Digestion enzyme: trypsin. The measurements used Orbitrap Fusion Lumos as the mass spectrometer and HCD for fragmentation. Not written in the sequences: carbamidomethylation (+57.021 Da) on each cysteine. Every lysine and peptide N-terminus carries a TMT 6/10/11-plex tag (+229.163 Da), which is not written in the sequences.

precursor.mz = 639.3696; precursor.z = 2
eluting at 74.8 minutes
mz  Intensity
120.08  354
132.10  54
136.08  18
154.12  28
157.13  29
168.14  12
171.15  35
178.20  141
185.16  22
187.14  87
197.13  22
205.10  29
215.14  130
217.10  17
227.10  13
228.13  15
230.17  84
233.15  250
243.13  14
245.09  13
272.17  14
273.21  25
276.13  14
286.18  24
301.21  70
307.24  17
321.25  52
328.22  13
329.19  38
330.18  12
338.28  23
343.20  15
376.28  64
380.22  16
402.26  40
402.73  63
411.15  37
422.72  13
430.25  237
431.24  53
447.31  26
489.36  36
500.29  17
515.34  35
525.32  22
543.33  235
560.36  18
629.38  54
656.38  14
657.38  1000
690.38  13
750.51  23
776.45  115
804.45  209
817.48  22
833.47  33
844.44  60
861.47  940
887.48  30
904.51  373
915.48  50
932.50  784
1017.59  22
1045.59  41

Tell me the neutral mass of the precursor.
With 1.00728 as the proton mass, (m/z − 1.00728) × 2 = 1276.725 Da.

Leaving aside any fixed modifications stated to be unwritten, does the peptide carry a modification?
No reportable modification.

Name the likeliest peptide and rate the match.
AELNFGAITL - 0.99

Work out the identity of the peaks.
120.08 → immonium F
132.10 → y1
205.10 → FG internal
215.14 → y2-H2O
228.13 → LN internal
230.17 → cleaved tag
233.15 → y2
243.13 → EL internal
273.21 → a1
276.13 → FGA internal
286.18 → AIT internal
301.21 → b1
328.22 → y3-H2O
343.20 → GAIT internal
402.26 → a2
430.25 → b2
515.34 → a3
525.32 → b3-H2O
543.33 → b3
629.38 → a4
657.38 → b4
776.45 → a5
804.45 → b5
833.47 → a6
844.44 → b6-NH3
861.47 → b6
904.51 → a7
915.48 → b7-NH3
932.50 → b7
1017.59 → a8
1045.59 → b8

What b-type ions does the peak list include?
b1, b2, b3, b4, b5, b6, b7 and b8.

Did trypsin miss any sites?
None were missed.

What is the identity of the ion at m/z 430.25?
At m/z 430.25 the ion is b2, which denotes the first 2 residues (AE), charge 1+.

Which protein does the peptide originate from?
Argininosuccinate lyase (Asl, Q91YI0), residues 218 to 227.